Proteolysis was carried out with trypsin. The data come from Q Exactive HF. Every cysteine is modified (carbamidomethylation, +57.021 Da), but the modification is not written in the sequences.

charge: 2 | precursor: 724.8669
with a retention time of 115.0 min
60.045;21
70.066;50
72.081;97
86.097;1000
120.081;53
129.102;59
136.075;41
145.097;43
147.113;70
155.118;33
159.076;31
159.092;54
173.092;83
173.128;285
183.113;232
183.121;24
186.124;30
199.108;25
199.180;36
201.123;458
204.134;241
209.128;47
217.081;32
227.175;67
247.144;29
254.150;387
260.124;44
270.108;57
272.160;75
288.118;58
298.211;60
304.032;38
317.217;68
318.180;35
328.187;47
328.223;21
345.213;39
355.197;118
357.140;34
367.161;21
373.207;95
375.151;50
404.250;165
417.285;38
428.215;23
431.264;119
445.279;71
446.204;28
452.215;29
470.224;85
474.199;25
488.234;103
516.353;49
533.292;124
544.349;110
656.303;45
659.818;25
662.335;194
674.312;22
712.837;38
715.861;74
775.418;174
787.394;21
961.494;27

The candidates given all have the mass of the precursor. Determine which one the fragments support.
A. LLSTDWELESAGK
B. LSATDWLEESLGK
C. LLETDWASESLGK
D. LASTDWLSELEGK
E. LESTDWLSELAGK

Option: B; peptide: LSATDWLEESLGK.

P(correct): 0.99
Matched peaks: Imm-L/I at 86.097, b2 at 201.123, b3-H2O at 254.150, a2 at 173.128, y2 at 204.134, b2-H2O at 183.113, y6 at 662.335, y7 at 775.418, y4 at 404.250, y5 at 533.292, b4-H2O at 355.197, b5 at 488.234, b4 at 373.207, b5-H2O at 470.224, internal AT at 173.092, b3 at 272.160, prec-H2O++ at 715.861, y1 at 147.113, y3 at 317.217, y1-H2O at 129.102, internal ATD at 288.118, internal ATD-H2O at 270.108, Imm-W at 159.092, internal SATD at 375.151, b6-H2O at 656.303, internal SAT at 260.124, internal AT-CO at 145.097, a4 at 345.213, internal TD at 217.081, internal SA at 159.076, y2-H2O at 186.124, y8 at 961.494, internal ATDW at 474.199, b6 at 674.312, Imm-S at 60.045, b7 at 787.394